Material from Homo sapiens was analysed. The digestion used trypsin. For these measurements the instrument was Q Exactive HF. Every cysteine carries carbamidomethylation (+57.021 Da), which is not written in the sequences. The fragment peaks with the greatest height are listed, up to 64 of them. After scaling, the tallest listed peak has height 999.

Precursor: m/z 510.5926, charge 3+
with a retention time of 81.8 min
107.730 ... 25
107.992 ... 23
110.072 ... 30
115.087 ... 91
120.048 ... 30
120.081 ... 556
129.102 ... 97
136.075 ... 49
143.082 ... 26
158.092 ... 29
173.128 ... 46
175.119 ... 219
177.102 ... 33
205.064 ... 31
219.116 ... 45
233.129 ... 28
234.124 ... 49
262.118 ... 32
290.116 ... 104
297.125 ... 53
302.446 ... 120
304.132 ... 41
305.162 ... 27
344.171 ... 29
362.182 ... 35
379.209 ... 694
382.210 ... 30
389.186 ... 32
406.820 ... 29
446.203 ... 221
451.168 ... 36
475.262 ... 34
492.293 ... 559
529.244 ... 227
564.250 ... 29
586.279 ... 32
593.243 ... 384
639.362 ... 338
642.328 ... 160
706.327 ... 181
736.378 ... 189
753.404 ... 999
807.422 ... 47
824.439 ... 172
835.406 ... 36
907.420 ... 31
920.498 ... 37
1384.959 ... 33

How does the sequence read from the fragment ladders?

The precursor, m/z 510.5926 with charge state 3+, has neutral mass 1528.756 Da.

y ladder as read from the C-terminus, with water plus a proton (19.018) as the base:
y1 175.119: +156.101 = R
y3 379.209: +204.090 = possibly F + G (order not shown)
y4 492.293: +113.084 = L/I
y5 639.362: +147.069 = F
y6 753.404: +114.042 = N
y7 824.439: +71.035 = A
Last y -> MH+ (whole peptide): 705.32 = unidentified residues

Series: b; read from: N-terminus; start: a proton (1.007):
b2 143.082: +142.075 = possibly A + A
b3 290.116: +147.034 = M(+15.99)
b4 389.186: +99.070 = V
b5 446.203: +57.017 = G
b6 593.243: +147.040 = M(+15.99)
b7 706.327: +113.084 = L/I

The steps fix <142.075>M[+15.9949]VGM[+15.9949]LANFL<204.090>R, where a mass stands for residues that they leave open. Mass does not tell L from I, so L stands for either.

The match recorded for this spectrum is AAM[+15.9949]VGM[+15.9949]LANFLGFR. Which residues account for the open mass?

- AA: calculated 142.074, observed 142.075
- GF: calculated 204.090, observed 204.090
Calculated mass 1528.753 Da; observed 1528.756 Da.

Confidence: 0.99
Peak labels: 115.087 [a2]; 120.081 [imm. F]; 143.082 [b2]; 158.092 [y1-NH3]; 175.119 [y1]; 205.064 [internal-GM[+15.9949]]; 234.124 [internal-NF-CO]; 262.118 [internal-NF]; 290.116 [b3]; 304.132 [internal-M[+15.9949]VG]; 305.162 [y2-NH3]; 362.182 [y3-NH3]; 379.209 [y3]; 382.210 [b5-CH4SO]; 389.186 [b4]; 446.203 [b5]; 451.168 [internal-M[+15.9949]VGM[+15.9949]]; 475.262 [y4-NH3]; 492.293 [y4]; 529.244 [b6-CH4SO]; 593.243 [b6]; 639.362 [y5]; 642.328 [b7-CH4SO]; 706.327 [b7]; 736.378 [y6-NH3]; 753.404 [y6]; 807.422 [y7-NH3]; 824.439 [y7]; 920.498 [y8-NH3]